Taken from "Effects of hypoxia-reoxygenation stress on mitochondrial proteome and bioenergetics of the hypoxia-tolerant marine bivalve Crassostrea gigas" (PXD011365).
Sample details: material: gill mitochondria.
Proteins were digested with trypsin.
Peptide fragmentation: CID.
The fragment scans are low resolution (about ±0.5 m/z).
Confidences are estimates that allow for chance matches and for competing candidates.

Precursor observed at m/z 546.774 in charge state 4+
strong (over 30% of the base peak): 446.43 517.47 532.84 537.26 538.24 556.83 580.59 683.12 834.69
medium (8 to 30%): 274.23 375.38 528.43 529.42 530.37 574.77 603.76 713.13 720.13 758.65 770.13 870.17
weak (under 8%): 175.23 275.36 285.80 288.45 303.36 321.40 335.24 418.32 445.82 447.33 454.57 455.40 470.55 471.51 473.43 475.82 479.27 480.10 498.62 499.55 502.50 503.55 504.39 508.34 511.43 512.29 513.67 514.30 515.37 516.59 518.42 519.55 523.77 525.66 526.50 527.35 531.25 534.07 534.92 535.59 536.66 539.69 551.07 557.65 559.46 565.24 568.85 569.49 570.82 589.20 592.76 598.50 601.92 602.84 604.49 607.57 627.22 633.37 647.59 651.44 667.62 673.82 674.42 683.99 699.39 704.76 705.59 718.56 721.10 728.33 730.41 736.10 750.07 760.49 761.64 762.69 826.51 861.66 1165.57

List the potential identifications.
SKQEPVGDKPM(ox)PNNEAASIR (99%)

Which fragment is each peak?
175.23 is y1, 288.45 is y2, 375.38 is y3, 446.43 is y4, 447.33 is y4 isotope, 473.43 is b4, 517.47 is y5, 518.42 is y5 isotope, 556.83 is b15^3, 580.59 is b16^3, 713.13 is b13^2, 758.65 is y14^2, 760.49 is y7, 770.13 is b14^2, 834.69 is b15^2, 870.17 is b16^2

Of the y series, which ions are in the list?
y1, y2, y3, y4, y5, y7 and y14.